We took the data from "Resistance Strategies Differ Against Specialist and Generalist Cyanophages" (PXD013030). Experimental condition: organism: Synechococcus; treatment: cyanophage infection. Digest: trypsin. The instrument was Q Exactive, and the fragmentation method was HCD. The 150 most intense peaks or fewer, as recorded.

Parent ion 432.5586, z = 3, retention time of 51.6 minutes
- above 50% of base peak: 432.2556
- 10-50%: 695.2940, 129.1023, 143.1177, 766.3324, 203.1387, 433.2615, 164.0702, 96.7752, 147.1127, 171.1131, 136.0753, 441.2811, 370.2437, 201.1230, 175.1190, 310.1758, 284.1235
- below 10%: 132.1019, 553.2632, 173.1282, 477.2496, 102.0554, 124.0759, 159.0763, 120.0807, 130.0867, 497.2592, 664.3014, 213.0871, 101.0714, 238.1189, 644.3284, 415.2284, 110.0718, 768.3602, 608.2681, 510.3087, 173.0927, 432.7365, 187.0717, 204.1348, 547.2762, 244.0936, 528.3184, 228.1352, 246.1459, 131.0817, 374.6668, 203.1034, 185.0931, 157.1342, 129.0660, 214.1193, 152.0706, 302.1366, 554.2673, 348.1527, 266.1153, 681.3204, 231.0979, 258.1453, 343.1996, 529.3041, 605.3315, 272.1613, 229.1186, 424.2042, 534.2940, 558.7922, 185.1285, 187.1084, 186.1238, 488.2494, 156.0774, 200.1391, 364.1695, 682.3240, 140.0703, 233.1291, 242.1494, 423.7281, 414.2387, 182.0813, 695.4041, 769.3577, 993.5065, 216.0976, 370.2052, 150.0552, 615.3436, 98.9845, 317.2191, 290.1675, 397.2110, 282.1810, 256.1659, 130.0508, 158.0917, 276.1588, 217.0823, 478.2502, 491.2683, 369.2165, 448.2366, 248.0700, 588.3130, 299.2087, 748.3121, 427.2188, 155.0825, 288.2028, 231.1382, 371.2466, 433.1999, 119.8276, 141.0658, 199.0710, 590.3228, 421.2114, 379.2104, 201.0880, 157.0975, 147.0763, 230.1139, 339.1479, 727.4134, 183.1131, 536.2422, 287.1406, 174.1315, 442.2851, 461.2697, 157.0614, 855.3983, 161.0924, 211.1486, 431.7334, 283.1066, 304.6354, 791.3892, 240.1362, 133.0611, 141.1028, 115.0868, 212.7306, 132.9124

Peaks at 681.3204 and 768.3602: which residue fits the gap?
The gap amounts to 87.0398; the matching residue is serine (S) at residue mass 87.0320.

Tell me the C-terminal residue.
Residue: lysine (K).

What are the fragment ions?
147.1127 y1, 310.1758 y2, 553.2632 y4, 681.3204 y5, 768.3602 y6, 186.1238 b2, 299.2087 b3, 370.2437 b4, 441.2811 b5, 528.3184 b6, 615.3436 b7, 129.1023 y1-18, 130.0867 y1-17, 147.0763 y2-17(2+), 421.2114 y3-18, 536.2422 y4-17, 664.3014 y5-17, 282.1810 b3-17, 141.1028 b3-18(2+), 510.3087 b6-18, 101.0714 immonium Q, 102.0554 immonium E, 136.0753 immonium Y, 371.2466 b4+i, 442.2851 b5+i, 554.2673 y4+i, 682.3240 y5+i, 769.3577 y6+i

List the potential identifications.
1. KGLAASSQNEYK	0.99

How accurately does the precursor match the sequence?
The calculated m/z equals 432.5579; accordingly, the error equals +1.7 ppm.

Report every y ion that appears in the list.
y1, y2, y4, y5 and y6.

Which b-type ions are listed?
b2, b3, b4, b5, b6 and b7.

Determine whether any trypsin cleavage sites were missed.
1 left uncut: after K1.